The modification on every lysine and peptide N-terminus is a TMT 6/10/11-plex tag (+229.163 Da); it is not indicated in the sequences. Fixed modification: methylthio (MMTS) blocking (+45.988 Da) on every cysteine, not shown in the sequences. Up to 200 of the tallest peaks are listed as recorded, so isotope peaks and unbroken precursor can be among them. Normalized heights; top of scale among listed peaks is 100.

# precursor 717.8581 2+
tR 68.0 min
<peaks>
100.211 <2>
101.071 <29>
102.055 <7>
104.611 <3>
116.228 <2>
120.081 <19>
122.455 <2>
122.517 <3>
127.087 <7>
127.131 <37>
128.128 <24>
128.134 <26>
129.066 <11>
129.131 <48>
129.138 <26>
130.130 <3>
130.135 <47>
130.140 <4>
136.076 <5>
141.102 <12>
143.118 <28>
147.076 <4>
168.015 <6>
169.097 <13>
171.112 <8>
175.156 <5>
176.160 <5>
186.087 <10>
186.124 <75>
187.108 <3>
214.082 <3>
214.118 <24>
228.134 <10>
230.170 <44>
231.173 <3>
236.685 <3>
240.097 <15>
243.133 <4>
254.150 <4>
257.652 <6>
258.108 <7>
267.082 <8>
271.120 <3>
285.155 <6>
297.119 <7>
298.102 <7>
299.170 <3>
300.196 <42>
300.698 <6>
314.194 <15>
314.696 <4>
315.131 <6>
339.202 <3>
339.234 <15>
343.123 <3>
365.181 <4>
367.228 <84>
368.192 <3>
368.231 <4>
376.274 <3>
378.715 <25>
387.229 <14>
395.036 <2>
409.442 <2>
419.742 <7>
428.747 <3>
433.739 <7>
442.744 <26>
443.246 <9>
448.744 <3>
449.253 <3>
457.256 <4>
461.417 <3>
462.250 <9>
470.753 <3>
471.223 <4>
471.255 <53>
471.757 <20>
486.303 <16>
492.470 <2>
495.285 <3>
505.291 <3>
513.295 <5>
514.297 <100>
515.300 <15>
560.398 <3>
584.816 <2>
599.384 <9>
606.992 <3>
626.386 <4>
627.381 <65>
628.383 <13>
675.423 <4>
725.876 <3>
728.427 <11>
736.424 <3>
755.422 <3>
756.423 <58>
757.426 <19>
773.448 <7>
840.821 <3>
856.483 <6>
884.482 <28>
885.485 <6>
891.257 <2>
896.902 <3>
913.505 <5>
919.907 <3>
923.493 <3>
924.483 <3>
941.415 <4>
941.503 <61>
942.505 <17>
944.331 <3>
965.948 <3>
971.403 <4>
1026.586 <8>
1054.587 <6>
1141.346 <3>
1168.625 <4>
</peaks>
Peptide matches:
1. HFIEQGINVC (0.99)
Theoretical neutral mass: 1433.6998 Da | Explained intensity: 79% | Bonds covered: 9 of 9 | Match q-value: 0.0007 | Residues whose order the peaks leave open: none
Peak labels: 168.015: y1+, 267.082: y2+, 367.228: b1+, 514.297: b2+, 627.381: b3+, 756.423: b4+, 884.482: b5+, 442.744: b5++, 941.503: b6+, 471.255: b6++, 1054.587: b7+, 1168.625: b8+, 584.816: b8++, 433.739: b5-H2O++, 923.493: b6-H2O+, 924.483: b6-NH3+, 462.250: b6-H2O++, 339.234: a1+, 486.303: a2+, 599.384: a3+, 728.427: a4+, 856.483: a5+, 913.505: a6+, 1026.586: a7+, 143.118: GI-CO internal, 171.112: GI internal, 186.087: QG internal, 186.124: NV-CO internal, 214.118: NV internal, 228.134: IN internal, 240.097: EQ-H2O internal, 243.133: IE internal, 258.108: EQ internal, 285.155: GIN internal, 297.119: EQG-H2O internal, 299.170: QGI internal, 315.131: EQG internal, 101.071: imm(Q), 102.055: imm(E), 120.081: imm(F), 230.170: intact tag, 127.131: reporter, 128.128: reporter, 128.134: reporter, 129.131: reporter, 129.138: reporter, 130.130: reporter, 130.135: reporter, 130.140: reporter, 231.173: intact tag isotope, 368.231: b1+ isotope, 443.246: b5++ isotope, 471.757: b6++ isotope, 515.300: b2+ isotope, 628.383: b3+ isotope, 757.426: b4+ isotope, 885.485: b5+ isotope, 942.505: b6+ isotope

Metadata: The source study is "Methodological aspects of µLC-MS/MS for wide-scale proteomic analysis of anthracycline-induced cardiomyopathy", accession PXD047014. The sample under study is from Oryctolagus cuniculus. Experimental condition: strain: New Zealand White; material: left ventricular myocardium; tmt channels: daunorubicin-treated and saline control, 3 animals each. The protease used was trypsin. Instrument and fragmentation method: Q Exactive, HCD.